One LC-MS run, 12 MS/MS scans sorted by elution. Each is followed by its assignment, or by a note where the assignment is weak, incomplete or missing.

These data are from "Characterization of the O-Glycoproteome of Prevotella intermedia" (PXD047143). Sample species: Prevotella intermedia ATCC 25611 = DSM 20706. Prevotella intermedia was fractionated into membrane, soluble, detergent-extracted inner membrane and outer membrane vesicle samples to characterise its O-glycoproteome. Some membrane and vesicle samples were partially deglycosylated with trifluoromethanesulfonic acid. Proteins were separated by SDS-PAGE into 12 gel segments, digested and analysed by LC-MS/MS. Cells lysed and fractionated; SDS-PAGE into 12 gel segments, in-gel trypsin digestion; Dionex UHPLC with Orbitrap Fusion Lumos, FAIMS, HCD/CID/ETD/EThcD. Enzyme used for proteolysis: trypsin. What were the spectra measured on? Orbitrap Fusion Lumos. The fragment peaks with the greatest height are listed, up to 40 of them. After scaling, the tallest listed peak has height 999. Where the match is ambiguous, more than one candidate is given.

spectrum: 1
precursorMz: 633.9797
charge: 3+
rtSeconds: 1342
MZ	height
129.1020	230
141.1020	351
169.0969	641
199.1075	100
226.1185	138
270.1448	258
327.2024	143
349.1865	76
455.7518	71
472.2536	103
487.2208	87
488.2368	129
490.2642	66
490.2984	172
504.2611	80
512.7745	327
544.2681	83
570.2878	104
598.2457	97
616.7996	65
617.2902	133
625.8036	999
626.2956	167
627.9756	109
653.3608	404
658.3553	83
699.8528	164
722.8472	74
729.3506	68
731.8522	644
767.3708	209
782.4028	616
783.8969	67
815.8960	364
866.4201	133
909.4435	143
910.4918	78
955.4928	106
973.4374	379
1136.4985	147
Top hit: [+26.0157]-AATPAPTKYPM[+15.9949]AGETSHK
Confidence in the match: medium
Assignments: 129.1020 (y1-H2O); 141.1020 (a2); 169.0969 (b2); 199.1075 (TP internal); 270.1448 (b3); 327.2024 (PTK internal); 349.1865 (b4-H2O); 472.2536 (y4); 487.2208 (y9^2); 490.2642 (PTKY internal); 504.2611 (b10-NH3^2); 512.7745 (b10^2); 544.2681 (y15^3); 627.9756 (precursor-H2O^3); 658.3553 (PAPTKY internal); 699.8528 (y13-CH4SO^2); 722.8472 (y13-H2O^2); 729.3506 (y7); 731.8522 (y13^2); 767.3708 (y14^2); 783.8969 (y15-CH4SO^2); 815.8960 (y15^2); 866.4201 (y16^2); 909.4435 (y9-CH4SO); 973.4374 (y9); 1136.4985 (y10)

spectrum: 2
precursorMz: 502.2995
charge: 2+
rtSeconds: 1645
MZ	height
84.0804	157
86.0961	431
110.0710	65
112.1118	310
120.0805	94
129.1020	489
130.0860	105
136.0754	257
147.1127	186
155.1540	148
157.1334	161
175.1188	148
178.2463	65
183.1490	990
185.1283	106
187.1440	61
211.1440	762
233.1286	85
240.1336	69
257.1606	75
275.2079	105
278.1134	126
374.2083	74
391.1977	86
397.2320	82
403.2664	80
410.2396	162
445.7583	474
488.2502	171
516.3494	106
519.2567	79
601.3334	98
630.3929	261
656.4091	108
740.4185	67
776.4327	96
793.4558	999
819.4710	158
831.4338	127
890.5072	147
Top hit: unidentified

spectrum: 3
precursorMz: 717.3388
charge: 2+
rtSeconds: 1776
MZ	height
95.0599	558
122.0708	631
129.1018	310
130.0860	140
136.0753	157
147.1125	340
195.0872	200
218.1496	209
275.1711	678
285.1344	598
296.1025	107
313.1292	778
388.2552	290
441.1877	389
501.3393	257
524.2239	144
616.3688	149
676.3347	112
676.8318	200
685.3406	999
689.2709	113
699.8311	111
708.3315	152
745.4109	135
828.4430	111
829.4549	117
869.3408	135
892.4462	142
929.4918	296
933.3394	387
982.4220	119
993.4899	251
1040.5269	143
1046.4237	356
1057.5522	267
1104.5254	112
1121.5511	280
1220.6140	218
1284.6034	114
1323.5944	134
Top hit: [+27.9949]-HYQTMEDLLGAK
Confidence in the match: low
Other possibilities: HYQT[+27.9949]MEDLLGAK (very low)
Assignments for the first candidate: 129.1018 (y1-H2O); 130.0860 (y1-NH3); 136.0753 (Y immonium); 147.1125 (y1); 218.1496 (y2); 275.1711 (y3); 388.2552 (y4); 501.3393 (y5); 616.3688 (y6); 689.2709 (b5); 708.3315 (precursor-H2O^2); 745.4109 (y7); 933.3394 (b7); 1046.4237 (b8)

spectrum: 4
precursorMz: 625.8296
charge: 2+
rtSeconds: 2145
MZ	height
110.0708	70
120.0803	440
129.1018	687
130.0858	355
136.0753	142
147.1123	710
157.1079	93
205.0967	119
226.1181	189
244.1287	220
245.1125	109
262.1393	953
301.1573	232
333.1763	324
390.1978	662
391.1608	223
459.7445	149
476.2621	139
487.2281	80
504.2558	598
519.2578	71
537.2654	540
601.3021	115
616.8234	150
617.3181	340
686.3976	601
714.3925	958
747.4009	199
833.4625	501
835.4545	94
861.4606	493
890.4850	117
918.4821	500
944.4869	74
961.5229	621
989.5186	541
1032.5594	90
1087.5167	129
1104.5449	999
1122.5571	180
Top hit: RFGE[+14.0157]PIFGADK
Confidence in the match: fairly high
Precursor error: -0.7 ppm; Backbone bonds with an ion: 7 of 10; Order taken from the database: R1-E4
Assignments: 120.0803 (F immonium); 129.1018 (y1-H2O); 130.0858 (y1-NH3); 147.1123 (y1); 205.0967 (FG internal); 244.1287 (y2-H2O); 245.1125 (y2-NH3); 262.1393 (y2); 301.1573 (b5^2); 333.1763 (y3); 390.1978 (y4); 391.1608 (FGAD internal); 459.7445 (b8^2); 476.2621 (a4); 487.2281 (b4-NH3); 504.2558 (b4); 519.2578 (y5-H2O); 537.2654 (y5); 601.3021 (b5); 616.8234 (precursor-H2O^2); 617.3181 (precursor-NH3^2); 686.3976 (a6); 714.3925 (b6); 747.4009 (y7); 833.4625 (a7); 861.4606 (b7); 890.4850 (a8); 918.4821 (b8); 961.5229 (a9); 989.5186 (b9); 1087.5167 (b10-NH3); 1104.5449 (b10)

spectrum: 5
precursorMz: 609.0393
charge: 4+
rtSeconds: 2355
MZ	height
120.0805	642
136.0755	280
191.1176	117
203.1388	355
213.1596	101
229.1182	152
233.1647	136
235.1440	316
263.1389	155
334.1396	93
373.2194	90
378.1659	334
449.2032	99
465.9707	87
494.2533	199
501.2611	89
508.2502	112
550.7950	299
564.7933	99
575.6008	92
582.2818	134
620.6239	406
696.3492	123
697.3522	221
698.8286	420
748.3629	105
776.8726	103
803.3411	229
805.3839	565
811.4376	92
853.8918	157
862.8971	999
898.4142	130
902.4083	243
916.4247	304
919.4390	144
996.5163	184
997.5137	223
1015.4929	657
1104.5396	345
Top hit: YVDAFIDGGVGYT[-18.0106]HFNNAHTPR
Confidence in the match: very low
Assignments: 120.0805 (F immonium); 136.0755 (Y immonium); 229.1182 (ID internal); 235.1440 (a2); 263.1389 (b2); 334.1396 (DAF internal); 373.2194 (y3); 378.1659 (b3); 449.2032 (b4); 575.6008 (y16^3); 698.8286 (y12^2); 748.3629 (y13^2); 776.8726 (y14^2); 805.3839 (y15^2); 853.8918 (y16-H2O^2); 862.8971 (y16^2); 919.4390 (y17^2)

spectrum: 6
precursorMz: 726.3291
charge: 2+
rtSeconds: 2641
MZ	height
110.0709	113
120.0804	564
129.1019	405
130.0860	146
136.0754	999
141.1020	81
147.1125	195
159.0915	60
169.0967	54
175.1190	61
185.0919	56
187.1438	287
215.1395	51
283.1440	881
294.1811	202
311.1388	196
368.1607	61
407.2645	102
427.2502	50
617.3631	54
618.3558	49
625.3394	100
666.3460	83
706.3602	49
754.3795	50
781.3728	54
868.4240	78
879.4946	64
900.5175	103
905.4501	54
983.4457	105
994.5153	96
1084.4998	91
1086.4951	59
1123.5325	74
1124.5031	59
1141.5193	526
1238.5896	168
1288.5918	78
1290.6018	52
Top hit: YFGTGNET[+27.9949]M[+15.9949]LFK
Confidence in the match: medium
Assignments: 120.0804 (F immonium); 129.1019 (y1-H2O); 130.0860 (y1-NH3); 136.0754 (Y immonium); 147.1125 (y1); 283.1440 (a2); 294.1811 (y2); 311.1388 (b2); 368.1607 (b3); 407.2645 (y3); 983.4457 (y8); 1084.4998 (y9); 1124.5031 (y10-NH3); 1141.5193 (y10); 1288.5918 (y11)

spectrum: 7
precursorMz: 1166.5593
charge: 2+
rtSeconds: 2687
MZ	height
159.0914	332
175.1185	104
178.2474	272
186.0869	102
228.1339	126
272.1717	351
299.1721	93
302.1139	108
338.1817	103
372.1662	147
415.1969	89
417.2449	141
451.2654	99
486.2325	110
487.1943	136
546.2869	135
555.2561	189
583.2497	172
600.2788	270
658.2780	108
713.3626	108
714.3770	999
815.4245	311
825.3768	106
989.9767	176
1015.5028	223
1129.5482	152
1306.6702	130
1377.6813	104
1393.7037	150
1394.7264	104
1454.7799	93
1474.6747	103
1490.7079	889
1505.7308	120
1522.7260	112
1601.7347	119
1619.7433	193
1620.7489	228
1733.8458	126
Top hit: IDWANIEPTYNAETPAEK[+27.9949]NK
Confidence in the match: fairly high
Precursor error: +0.9 ppm; Backbone bonds with an ion: 11 of 19; Order taken from the database: I1-W3, P8-Y10, A12-E13, P15-A16, K18-K20
Assignments: 159.0914 (W immonium); 186.0869 (AN internal); 228.1339 (NI internal); 299.1721 (ANI internal); 302.1139 (DW internal); 372.1662 (WAN internal); 415.1969 (b3); 417.2449 (y3); 486.2325 (b4); 487.1943 (DWAN internal); 546.2869 (y4); 583.2497 (b5-NH3); 600.2788 (b5); 713.3626 (b6); 714.3770 (y6); 815.4245 (y7); 825.3768 (b7-NH3); 1015.5028 (y9); 1129.5482 (y10); 1490.7079 (y13); 1619.7433 (y14); 1620.7489 (y14 isotope)

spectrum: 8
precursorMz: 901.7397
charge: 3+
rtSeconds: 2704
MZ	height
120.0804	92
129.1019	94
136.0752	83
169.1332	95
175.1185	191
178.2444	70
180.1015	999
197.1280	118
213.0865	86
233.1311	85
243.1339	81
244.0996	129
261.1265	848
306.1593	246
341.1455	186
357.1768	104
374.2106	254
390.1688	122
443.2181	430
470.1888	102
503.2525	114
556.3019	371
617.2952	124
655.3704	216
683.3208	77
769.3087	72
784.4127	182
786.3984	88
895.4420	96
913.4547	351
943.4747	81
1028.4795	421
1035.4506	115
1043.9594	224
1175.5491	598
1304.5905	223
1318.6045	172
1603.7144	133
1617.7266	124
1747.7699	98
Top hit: IM[+15.9949]LENPDQE[+14.0157]GNQEFDEEVLHMR
Confidence in the match: low
Other possibilities: IM[+15.9949]LENPDQEGNQE[+14.0157]FDEEVLHMR (very low); IM[+15.9949]LENPD[+14.0157]QEGNQEFDEEVLHMR (very low)
Assignments for the first candidate: 120.0804 (F immonium); 175.1185 (y1); 197.1280 (b2-CH4SO); 213.0865 (PD internal); 233.1311 (a2); 243.1339 (LE internal); 261.1265 (b2); 306.1593 (y2); 341.1455 (ENP internal); 357.1768 (LEN internal); 374.2106 (b3); 390.1688 (M[+15.9949]LE internal); 443.2181 (y3); 503.2525 (b4); 556.3019 (y4); 617.2952 (b5); 655.3704 (y5); 784.4127 (y6); 895.4420 (y7-H2O); 913.4547 (y7); 1028.4795 (y8); 1035.4506 (y17-NH3^2); 1043.9594 (y17^2); 1175.5491 (y9); 1304.5905 (y10); 1603.7144 (y13)

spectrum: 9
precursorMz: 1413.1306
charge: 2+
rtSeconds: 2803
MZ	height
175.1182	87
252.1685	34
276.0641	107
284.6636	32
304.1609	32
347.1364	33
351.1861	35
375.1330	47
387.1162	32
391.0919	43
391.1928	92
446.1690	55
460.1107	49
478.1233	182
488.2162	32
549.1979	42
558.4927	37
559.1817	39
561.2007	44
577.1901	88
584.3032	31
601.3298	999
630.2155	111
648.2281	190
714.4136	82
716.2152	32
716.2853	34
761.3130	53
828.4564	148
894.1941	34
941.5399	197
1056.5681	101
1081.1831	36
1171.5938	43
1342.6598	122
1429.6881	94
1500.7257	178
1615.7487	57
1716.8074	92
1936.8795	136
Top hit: SDC[+57.0215]DVAIQGYTDASGNDDINIPLSER
Confidence in the match: high
Precursor error: +0.3 ppm; Backbone bonds with an ion: 19 of 25; Order taken from the database: S1-D4, G9-Y10, G15-N16, P22-L23
Assignments: 175.1182 (y1); 276.0641 (DC[+57.0215] internal); 304.1609 (y2); 375.1330 (C[+57.0215]DV internal); 391.0919 (DC[+57.0215]D internal); 391.1928 (y3); 446.1690 (C[+57.0215]DVA internal); 460.1107 (b4-H2O); 478.1233 (b4); 549.1979 (a5); 559.1817 (b5-H2O); 577.1901 (b5); 584.3032 (y5-NH3); 601.3298 (y5); 630.2155 (b6-H2O); 648.2281 (b6); 714.4136 (y6); 761.3130 (b7); 828.4564 (y7); 941.5399 (y8); 1056.5681 (y9); 1171.5938 (y10); 1342.6598 (y12); 1429.6881 (y13); 1500.7257 (y14); 1615.7487 (y15); 1716.8074 (y16); 1936.8795 (y18)

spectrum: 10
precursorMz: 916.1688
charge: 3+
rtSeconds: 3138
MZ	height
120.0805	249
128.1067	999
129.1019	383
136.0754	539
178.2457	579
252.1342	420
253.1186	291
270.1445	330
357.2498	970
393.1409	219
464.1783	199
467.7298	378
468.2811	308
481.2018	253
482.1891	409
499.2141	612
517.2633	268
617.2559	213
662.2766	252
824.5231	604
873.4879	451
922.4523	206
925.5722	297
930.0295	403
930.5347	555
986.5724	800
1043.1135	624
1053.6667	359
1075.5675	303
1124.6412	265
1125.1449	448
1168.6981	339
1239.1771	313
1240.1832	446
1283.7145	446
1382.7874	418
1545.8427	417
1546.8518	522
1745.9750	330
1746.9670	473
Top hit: no reliable match

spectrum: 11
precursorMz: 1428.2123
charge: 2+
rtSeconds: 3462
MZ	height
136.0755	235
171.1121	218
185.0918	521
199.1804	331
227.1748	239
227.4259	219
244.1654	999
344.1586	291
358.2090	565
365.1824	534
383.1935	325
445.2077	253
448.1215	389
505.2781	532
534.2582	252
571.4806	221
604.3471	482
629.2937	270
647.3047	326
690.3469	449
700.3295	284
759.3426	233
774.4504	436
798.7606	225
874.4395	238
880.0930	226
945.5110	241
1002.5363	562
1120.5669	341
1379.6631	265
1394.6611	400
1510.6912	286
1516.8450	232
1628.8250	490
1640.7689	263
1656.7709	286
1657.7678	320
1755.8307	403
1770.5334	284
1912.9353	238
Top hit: LIPSPTYTAGVVFDSSW[+31.9898]GGNGLVFNPK
Confidence in the match: low
Assignments: 136.0755 (Y immonium); 171.1121 (GL internal); 185.0918 (PS internal); 199.1804 (a2); 227.1748 (b2); 244.1654 (y2); 358.2090 (y3); 383.1935 (PSPT internal); 505.2781 (y4); 534.2582 (PTYTA internal); 604.3471 (y5); 647.3047 (PSPTYT internal); 774.4504 (y7); 945.5110 (y9); 1002.5363 (y10); 1394.6611 (y13); 1656.7709 (y15); 1657.7678 (y15 isotope); 1755.8307 (y16)

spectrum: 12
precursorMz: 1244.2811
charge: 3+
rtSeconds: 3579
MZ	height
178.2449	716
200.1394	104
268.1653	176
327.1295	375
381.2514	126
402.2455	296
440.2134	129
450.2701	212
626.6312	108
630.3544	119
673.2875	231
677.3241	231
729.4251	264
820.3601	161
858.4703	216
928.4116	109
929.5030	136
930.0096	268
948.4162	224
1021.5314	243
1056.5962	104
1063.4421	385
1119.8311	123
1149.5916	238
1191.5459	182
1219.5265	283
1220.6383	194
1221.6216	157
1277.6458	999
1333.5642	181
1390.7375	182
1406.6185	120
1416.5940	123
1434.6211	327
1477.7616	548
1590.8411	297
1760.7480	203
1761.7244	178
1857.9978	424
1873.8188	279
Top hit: RDDTGQFQN[+0.9840]GVNTPNDLPGLLSLGAQYEVLDNLR
Confidence in the match: high
Precursor error: -0.5 ppm; Backbone bonds with an ion: 20 of 33; Order taken from the database: R1-Q6, G10-V11, P14-D16, P18-L20, L30-D31, N32-R34
Assignments: 268.1653 (LPG internal); 327.1295 (PND internal); 381.2514 (LPGL internal); 402.2455 (y3); 440.2134 (PNDL internal); 630.3544 (y5); 673.2875 (b6); 729.4251 (y6); 820.3601 (b7); 858.4703 (y7); 928.4116 (b17-H2O^2); 929.5030 (y17^2); 930.0096 (y17^2 isotope); 948.4162 (b8); 1021.5314 (y8); 1063.4421 (b9); 1149.5916 (y9); 1219.5265 (b11); 1220.6383 (y10); 1277.6458 (y11); 1333.5642 (b12); 1390.7375 (y12); 1406.6185 (a13); 1416.5940 (b13-H2O); 1434.6211 (b13); 1477.7616 (y13); 1590.8411 (y14); 1760.7480 (b16); 1857.9978 (y17); 1873.8188 (b17)